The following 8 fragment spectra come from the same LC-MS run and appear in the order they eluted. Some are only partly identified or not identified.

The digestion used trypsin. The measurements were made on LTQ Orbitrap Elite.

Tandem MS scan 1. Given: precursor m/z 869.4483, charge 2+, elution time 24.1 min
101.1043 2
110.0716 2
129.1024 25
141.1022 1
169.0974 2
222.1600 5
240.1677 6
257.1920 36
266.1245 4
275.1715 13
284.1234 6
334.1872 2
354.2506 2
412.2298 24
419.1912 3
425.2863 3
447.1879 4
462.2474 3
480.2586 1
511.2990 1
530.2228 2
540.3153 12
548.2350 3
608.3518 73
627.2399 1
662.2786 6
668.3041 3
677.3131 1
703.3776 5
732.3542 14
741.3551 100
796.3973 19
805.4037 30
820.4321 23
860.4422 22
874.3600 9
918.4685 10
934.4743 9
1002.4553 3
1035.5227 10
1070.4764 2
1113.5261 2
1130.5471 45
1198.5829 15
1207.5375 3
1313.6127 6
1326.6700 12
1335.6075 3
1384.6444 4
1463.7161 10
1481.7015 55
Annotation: none
Top candidate: none found

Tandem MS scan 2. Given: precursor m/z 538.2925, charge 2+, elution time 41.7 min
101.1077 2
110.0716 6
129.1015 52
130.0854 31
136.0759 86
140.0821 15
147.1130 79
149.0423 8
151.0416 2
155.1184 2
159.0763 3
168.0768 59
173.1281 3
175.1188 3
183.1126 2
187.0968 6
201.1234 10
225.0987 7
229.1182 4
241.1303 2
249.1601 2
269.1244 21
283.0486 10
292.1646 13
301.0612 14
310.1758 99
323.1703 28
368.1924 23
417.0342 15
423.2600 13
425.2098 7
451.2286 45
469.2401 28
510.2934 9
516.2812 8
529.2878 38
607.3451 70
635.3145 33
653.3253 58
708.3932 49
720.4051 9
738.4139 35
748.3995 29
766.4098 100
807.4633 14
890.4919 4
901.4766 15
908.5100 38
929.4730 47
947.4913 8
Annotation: y1 at 147.1130 | y2 at 310.1758 | y3 at 423.2600 | y4 at 510.2934 | y5 at 607.3451 | y6 at 708.3932 | y7 at 807.4633 | y8 at 890.4919 | b3 at 269.1244 | b4 at 368.1924 | b5 at 469.2401 | b7 at 653.3253 | b8 at 766.4098 | b9 at 929.4730 | y1-H2O at 129.1015 | y1-NH3 at 130.0854 | y2-H2O at 292.1646 | b2-H2O at 168.0768 | b5-H2O at 451.2286 | b7-H2O at 635.3145 | b8-H2O at 748.3995 | a3 at 241.1303 | a8 at 738.4139 | a9 at 901.4766 | precursor-H2O(2+) at 529.2878 | int(T[Dehydrated]V-CO) at 155.1184 | int(VT-CO) at 173.1281 | int(T[Dehydrated]V) at 183.1126 | int(VT) at 201.1234 | immonium K at 101.1077 | immonium Y at 136.0759
Top candidate: QGT[Dehydrated]VTPSLYK
How sure: fair, 70%

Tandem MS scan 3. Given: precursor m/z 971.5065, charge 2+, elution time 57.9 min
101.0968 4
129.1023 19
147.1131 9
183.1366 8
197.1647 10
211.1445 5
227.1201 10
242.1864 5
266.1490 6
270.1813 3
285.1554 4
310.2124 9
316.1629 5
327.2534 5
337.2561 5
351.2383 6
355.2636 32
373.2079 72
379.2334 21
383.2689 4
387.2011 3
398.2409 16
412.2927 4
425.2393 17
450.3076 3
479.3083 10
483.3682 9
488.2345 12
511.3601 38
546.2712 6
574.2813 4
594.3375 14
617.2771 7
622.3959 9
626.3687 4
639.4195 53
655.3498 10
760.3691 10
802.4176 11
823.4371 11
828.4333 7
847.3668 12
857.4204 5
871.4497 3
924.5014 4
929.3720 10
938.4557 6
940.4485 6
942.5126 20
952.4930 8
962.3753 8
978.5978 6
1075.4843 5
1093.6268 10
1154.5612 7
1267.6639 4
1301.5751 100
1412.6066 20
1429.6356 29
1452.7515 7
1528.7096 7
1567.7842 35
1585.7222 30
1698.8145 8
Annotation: y1 at 147.1131 | y3 at 373.2079 | y4 at 488.2345 | y5 at 617.2771 | y7 at 847.3668 | y9 at 1075.4843 | y11 at 1301.5751 | y12 at 1429.6356 | y13 at 1528.7096 | y14 at 1585.7222 | y15 at 1698.8145 | b2 at 242.1864 | b4 at 412.2927 | b5 at 511.3601 | b6 at 639.4195 | b9 at 978.5978 | b10 at 1093.6268 | b13 at 1452.7515 | b14 at 1567.7842 | y1-H2O at 129.1023 | y12-NH3 at 1412.6066 | b3-H2O at 337.2561 | b6-NH3 at 622.3959 | a5 at 483.3682 | int(IGV) at 270.1813 | int(GVQ) at 285.1554 | int(IGVQ) at 398.2409
Top candidate: KLIGVQPEIDTEEDPEK with an M+2 precursor
How sure: good, 90%
Chemical formula: C84H138N20O32
Intensity explained: 63%
Residues whose order the peaks leave open: K1-L2, P7-E8, T11-E12, P15-E16

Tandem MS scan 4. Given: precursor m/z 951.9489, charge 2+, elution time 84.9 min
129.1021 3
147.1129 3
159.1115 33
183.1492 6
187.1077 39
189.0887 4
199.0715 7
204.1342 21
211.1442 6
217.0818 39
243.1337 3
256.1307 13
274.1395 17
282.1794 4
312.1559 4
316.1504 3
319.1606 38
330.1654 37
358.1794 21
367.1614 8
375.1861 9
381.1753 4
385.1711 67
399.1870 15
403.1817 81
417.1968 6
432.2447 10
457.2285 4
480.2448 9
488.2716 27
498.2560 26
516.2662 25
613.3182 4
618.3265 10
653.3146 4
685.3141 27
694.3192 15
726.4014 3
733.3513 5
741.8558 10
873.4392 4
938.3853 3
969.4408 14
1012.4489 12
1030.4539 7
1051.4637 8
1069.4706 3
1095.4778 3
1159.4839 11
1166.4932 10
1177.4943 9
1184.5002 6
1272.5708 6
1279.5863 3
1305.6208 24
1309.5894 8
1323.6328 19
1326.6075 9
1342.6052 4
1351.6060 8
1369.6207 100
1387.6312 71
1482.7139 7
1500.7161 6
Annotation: none
Top candidate: unknown

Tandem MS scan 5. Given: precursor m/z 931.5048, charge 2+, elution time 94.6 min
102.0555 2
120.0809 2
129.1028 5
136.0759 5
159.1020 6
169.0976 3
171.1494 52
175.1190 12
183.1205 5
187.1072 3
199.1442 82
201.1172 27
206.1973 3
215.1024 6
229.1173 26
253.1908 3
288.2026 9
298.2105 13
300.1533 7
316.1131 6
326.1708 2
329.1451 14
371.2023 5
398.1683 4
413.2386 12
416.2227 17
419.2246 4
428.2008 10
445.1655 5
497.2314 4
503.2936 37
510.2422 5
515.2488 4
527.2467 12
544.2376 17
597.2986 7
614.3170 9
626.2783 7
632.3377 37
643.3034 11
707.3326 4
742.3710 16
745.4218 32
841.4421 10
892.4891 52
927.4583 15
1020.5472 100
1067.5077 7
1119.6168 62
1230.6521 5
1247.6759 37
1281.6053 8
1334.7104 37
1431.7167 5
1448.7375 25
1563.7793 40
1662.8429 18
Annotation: y1 at 175.1190 | y2 at 288.2026 | y4 at 503.2936 | y5 at 632.3377 | y6 at 745.4218 | y7 at 892.4891 | y8 at 1020.5472 | y9 at 1119.6168 | y10 at 1247.6759 | y11 at 1334.7104 | y12 at 1448.7375 | y13 at 1563.7793 | y14 at 1662.8429 | b2 at 199.1442 | b3 at 298.2105 | b4 at 413.2386 | b6 at 614.3170 | b7 at 742.3710 | b8 at 841.4421 | y10-NH3 at 1230.6521 | y12-NH3 at 1431.7167 | a2 at 171.1494 | int(VD-CO) at 187.1072 | int(VD) at 215.1024 | int(VDN) at 329.1451 | int(DNSQ) at 445.1655 | immonium E at 102.0555 | immonium F at 120.0809
Top candidate: VVVDNSQVQFLESQLR with an M+1 precursor
How sure: good, 90%
Chemical formula: C81H133N23O27
Intensity explained: 76%
Source protein: Uso1/p115-like vesicle tethering protein C-terminal domain-containing protein (POCTA_138.1.T0220138, A0A8S1TC96)
Residues whose order the peaks leave open: S13-Q14

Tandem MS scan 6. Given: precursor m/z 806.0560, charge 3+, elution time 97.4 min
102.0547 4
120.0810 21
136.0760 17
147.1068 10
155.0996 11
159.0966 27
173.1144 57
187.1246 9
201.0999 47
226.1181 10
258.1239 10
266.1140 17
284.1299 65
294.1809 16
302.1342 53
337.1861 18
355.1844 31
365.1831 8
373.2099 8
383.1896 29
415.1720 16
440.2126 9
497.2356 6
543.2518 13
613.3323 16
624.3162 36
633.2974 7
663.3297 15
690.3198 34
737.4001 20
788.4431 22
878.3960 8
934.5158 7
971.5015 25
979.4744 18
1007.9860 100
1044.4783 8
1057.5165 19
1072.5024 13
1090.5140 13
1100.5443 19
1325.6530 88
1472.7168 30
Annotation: y2 at 294.1809 | y5 at 624.3162 | y6 at 737.4001 | y8 at 971.5015 | y9 at 1100.5443 | y11 at 1325.6530 | y11(2+) at 663.3297 | y12 at 1472.7168 | y17(2+) at 979.4744 | y18(2+) at 1007.9860 | y19(2+) at 1057.5165 | b3 at 302.1342 | b11 at 1090.5140 | b4-H2O at 383.1896 | b5-H2O at 440.2126 | b6-H2O at 497.2356 | b11-H2O at 1072.5024 | a1 at 102.0547 | int(PQ) at 226.1181 | immonium F at 120.0810 | immonium Y at 136.0760
Top candidate: EATVGGGDQKFPQEYAISGWFK with an M+1 precursor
How sure: good, 90%
Chemical formula: C111H159N27O34
Intensity explained: 55%
Residues whose order the peaks leave open: E1-T3, G6-K10, P12-Q13, Y15-A16, S18-W20, F21-K22

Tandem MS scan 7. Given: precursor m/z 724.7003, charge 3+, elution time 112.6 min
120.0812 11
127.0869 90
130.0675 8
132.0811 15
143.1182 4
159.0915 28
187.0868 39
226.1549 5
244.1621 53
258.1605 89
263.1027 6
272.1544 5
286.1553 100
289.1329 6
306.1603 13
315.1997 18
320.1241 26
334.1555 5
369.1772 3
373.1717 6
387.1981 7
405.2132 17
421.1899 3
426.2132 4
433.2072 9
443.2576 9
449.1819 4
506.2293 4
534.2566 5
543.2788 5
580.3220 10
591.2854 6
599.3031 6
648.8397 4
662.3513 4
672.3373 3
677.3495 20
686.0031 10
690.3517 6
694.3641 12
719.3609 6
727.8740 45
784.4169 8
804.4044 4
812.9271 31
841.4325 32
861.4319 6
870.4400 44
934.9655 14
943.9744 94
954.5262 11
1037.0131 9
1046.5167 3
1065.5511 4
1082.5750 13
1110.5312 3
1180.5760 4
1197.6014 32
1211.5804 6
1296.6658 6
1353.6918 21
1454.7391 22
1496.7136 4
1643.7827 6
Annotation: y3 at 315.1997 | y4 at 443.2576 | y5 at 580.3220 | y6 at 694.3641 | y7 at 841.4325 | y9 at 1082.5750 | y10 at 1197.6014 | y10(2+) at 599.3031 | y11 at 1296.6658 | y11(2+) at 648.8397 | y12 at 1353.6918 | y12(2+) at 677.3495 | y13 at 1454.7391 | y13(2+) at 727.8740 | y14(2+) at 784.4169 | y15(2+) at 812.9271 | y16(2+) at 870.4400 | y17(2+) at 943.9744 | y18(2+) at 1037.0131 | b2 at 286.1553 | y2-H2O at 226.1549 | y9-NH3 at 1065.5511 | y10-NH3 at 1180.5760 | y13-NH3(2+) at 719.3609 | y16-H2O(2+) at 861.4319 | y17-H2O(2+) at 934.9655 | a2 at 258.1605 | int(FD) at 263.1027 | int(WF-CO) at 306.1603 | int(FDG) at 320.1241 | int(WF) at 334.1555 | int(TGVD) at 373.1717 | int(FDGI) at 433.2072 | int(WFD) at 449.1819 | immonium F at 120.0812 | immonium W at 159.0915
Top candidate: VWFDGITGVDQIFNHQAPK
How sure: firm, 99%
Chemical formula: C101H146N26O28
Intensity explained: 70%
Source protein: Beta/gamma crystallin 'Greek key' domain-containing protein (POCTA_138.1.T1090058, A0A8S1WZK8)
Specificity: one end was not made by the enzyme
Residues whose order the peaks leave open: Q11-I12, A17-K19

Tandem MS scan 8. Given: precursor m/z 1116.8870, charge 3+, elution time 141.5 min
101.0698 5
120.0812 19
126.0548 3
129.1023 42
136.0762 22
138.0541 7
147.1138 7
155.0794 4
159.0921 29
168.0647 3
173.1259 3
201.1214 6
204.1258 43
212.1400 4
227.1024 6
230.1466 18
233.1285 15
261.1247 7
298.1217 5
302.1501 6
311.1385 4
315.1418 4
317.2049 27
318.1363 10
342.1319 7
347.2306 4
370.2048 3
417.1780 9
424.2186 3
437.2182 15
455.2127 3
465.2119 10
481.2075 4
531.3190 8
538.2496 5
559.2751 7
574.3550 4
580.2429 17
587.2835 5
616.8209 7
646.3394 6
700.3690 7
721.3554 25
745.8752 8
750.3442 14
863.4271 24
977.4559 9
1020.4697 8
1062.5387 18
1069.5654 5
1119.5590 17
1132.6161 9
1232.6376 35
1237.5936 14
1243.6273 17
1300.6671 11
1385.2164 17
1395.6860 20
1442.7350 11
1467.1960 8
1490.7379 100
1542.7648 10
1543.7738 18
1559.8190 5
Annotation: y1 at 147.1138 | y5 at 531.3190 | y6 at 646.3394 | y9 at 977.4559 | y11 at 1237.5936 | y14 at 1490.7379 | y14(2+) at 745.8752 | y22(2+) at 1243.6273 | y25(2+) at 1385.2164 | y26(2+) at 1442.7350 | y29(3+) at 1062.5387 | b2 at 261.1247 | b4 at 465.2119 | b5 at 580.2429 | b7 at 750.3442 | b8 at 863.4271 | b10 at 1119.5590 | b11 at 1232.6376 | b12 at 1395.6860 | b13 at 1542.7648 | b26(2+) at 1467.1960 | y1-H2O at 129.1023 | a2 at 233.1285 | a4 at 437.2182 | int(PGF) at 302.1501 | int(YF) at 311.1385 | int(PGFN[Deamidated]) at 417.1780 | int(PGFN[Deamidated]GL) at 587.2835 | immonium Q at 101.0698 | immonium F at 120.0812 | immonium Y at 136.0762 | b13+i at 1543.7738
Top candidate: YPGFN[Deamidated]GLIQQIYFSTKPGVFLDSEDDVIGK
How sure: fair, 80%
Runners-up: PYGFN[Deamidated]GLIQQIYFSTKPGVFLDSEDDVIGK - speculative, 10%